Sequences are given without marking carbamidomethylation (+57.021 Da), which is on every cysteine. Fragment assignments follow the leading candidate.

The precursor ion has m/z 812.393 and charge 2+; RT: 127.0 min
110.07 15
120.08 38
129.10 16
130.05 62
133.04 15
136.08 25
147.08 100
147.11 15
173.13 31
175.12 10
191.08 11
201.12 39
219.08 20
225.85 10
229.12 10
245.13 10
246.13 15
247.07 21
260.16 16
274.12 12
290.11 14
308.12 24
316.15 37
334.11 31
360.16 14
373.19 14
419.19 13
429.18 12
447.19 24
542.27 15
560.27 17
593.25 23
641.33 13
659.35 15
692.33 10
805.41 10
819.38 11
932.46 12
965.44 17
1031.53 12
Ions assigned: 147.08 is y1 | 130.05 is y1-NH3 | 201.12 is b2 | 316.15 is b3 | 334.11 is int(SMD) | 173.13 is a2 | 447.19 is b4 | 593.25 is y5 | 247.07 is int(DM) | 219.08 is int(SM) | 560.27 is b5 | 965.44 is y8 | 260.16 is y2 | 246.13 is int(CL-CO) | 659.35 is b6 | 542.27 is b5-H2O | 133.04 is Imm-C(cam) | 373.19 is int(LVC) | 360.16 is int(IDM) | 641.33 is b6-H2O | 419.19 is a4 | 932.46 is b8 | 1031.53 is b9 | 274.12 is int(CL) | 429.18 is b4-H2O | 191.08 is int(SM-CO) | 819.38 is b7 | 229.12 is int(ID) | 805.41 is y7 | 692.33 is y6 | 245.13 is int(ML)
Suggested sequence: SIDMLVCLVSMDIQ
P(correct): 0.99
Not ruled out: nothing close
Mods: only the fixed ones | Molecular formula: C68H118N16O23S3 | Calculated mass: 1622.7718 Da | Intensity explained: 80% | Bonds covered: 10 of 13 | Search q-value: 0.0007 | Protein's organism: Homo sapiens | Peptide ends: one end was not made by the enzyme | Residues the ladder does not order: S1-I2, S10-D12

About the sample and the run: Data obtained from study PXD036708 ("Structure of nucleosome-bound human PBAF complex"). The sample was taken from Homo sapiens. Conditions of this sample: strain: Expi293F; material: purified recombinant PBAF complex bound to acetylated nucleosome; treatment: DSS cross-linking with ADP-BeF3. Proteins were subjected to digestion with trypsin. Spectra from Q Exactive, fragmentation method HCD.